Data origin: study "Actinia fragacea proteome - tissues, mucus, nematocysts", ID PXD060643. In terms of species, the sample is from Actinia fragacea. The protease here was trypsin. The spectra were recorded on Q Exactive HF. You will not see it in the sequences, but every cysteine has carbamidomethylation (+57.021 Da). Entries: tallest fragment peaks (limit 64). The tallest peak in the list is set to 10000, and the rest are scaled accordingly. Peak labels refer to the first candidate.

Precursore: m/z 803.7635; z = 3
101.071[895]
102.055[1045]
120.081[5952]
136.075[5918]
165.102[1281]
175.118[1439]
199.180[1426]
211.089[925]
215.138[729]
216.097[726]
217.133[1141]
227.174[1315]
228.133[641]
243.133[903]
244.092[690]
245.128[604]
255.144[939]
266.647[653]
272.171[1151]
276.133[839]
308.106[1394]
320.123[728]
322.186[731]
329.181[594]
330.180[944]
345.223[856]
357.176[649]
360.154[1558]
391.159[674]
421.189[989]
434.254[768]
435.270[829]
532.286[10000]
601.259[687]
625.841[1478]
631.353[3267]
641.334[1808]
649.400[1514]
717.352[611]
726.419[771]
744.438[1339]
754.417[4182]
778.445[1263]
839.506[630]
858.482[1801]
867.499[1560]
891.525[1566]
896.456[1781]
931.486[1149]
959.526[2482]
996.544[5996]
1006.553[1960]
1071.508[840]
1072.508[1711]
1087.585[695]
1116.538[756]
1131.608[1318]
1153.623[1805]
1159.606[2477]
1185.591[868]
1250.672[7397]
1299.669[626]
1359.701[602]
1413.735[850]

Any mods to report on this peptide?
Negative.

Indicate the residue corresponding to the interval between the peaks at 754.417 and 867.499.
The gap amounts to 113.082; the matching residue is leucine or isoleucine (L/I) at residue mass 113.084.

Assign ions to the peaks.
imm. E (102.055) | imm. F (120.081) | imm. Y (136.075) | y1 (175.118) | II-CO internal (199.180) | TI internal (215.138) | PF-CO internal (217.133) | II internal (227.174) | IE internal (243.133) | PF internal (245.128) | y2 (322.186) | APTS internal (357.176) | PFD internal (360.154) | b9 2+ (434.254) | y3 (435.270) | y10 2+ (625.841) | b7 (641.334) | y5 (649.400) | a8 (726.419) | b8 (754.417) | y6 (778.445) | a9 (839.506) | b9 (867.499) | y7 (891.525) | b10 (996.544) | y8 (1006.553) | a11 (1131.608) | y9 (1153.623) | b11 (1159.606) | y10 (1250.672) | y11 (1413.735)

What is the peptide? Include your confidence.
ARAPTSGIIEYPFDLETIIFR, confident, 99%
Apparently also in the isolation window: FDGALNVDLTEFQTNLVPYPR (3+), giving y2 (272.171) | b3 (320.123) | b4 (391.159) | y4 (532.286) | y5 (631.353) | b7 (717.352) | y6 (744.438) | y7 (858.482) | y8 (959.526) | y9 (1087.585)